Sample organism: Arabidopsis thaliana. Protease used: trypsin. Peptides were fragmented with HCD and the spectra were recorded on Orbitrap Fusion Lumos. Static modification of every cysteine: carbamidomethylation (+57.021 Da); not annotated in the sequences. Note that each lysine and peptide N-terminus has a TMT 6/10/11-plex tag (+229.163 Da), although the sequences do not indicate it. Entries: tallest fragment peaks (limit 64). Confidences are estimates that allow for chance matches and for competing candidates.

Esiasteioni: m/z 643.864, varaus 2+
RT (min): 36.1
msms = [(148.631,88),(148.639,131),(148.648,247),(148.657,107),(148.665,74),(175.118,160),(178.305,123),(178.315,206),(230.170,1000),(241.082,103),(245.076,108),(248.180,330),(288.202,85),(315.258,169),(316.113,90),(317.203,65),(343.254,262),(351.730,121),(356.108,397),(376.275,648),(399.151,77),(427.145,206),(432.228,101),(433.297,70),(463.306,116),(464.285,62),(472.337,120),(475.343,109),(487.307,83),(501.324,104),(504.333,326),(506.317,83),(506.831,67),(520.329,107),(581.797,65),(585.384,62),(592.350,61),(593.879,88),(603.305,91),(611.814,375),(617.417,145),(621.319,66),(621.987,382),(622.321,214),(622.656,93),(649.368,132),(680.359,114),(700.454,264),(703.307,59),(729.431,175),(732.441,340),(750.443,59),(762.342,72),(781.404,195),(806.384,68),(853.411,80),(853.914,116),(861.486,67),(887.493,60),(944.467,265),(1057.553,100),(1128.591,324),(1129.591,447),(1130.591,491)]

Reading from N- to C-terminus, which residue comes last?
K, lysine.

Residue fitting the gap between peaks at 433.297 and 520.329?
The interval measures 87.032 and matches serine (S), residue mass 87.032.

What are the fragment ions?
376.275 -> y1+ +K; 433.297 -> y2+ +G; 520.329 -> y3+ +S; 680.359 -> y4+ +C; 781.404 -> y5+ +T; 944.467 -> y6+ +Y; 343.254 -> b1+ +L; 506.317 -> b2+ +Y; 315.258 -> a1+; 230.170 -> cleaved tag

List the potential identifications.
LYTCSGK
How sure: almost certain

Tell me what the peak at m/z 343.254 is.
For m/z 343.254, the assignment is b1+: the first residue (L), charge 1+.